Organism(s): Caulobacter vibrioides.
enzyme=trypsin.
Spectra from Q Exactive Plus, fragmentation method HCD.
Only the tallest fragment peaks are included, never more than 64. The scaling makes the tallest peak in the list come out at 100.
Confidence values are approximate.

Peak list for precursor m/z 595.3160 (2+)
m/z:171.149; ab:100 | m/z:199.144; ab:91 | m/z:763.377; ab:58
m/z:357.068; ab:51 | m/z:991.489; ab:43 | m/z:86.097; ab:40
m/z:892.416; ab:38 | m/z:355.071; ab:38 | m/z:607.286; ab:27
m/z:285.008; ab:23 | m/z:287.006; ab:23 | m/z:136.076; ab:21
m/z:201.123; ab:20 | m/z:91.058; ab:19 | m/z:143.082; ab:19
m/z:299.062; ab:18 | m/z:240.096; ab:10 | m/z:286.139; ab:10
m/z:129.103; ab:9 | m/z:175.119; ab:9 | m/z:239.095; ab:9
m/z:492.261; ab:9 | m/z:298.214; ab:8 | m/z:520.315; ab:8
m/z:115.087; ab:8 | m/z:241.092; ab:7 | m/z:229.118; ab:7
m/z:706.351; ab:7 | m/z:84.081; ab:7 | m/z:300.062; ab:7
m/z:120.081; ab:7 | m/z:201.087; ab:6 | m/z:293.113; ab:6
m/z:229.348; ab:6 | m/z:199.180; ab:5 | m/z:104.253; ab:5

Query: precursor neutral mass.
The calculation (m/z − 1.00728) × 2 returns 1188.617 Da.

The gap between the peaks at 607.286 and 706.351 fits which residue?
The gap amounts to 99.065; the matching residue is valine (V) at residue mass 99.068.

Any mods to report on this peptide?
Yes. On the peptide: deamidation on N7.

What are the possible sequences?
  VVVEGVN(deam)MVSR (prob. 0.98)

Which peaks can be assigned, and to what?
y1 175.119, y4 492.261, y5 607.286, y6 706.351, y7 763.377, y8 892.416, y9 991.489, b2 199.144, b3 298.214, a2 171.149, int VE-CO 201.123, int VE 229.118, int VEG 286.139

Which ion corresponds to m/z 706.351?
The ion y6 gives the peak at m/z 706.351; it corresponds to the last 6 residues (VNMVSR), charge 1+.

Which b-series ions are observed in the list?
b2 and b3.

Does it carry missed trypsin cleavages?
Missed sites: 0.

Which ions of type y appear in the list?
y1, y4, y5, y6, y7, y8 and y9.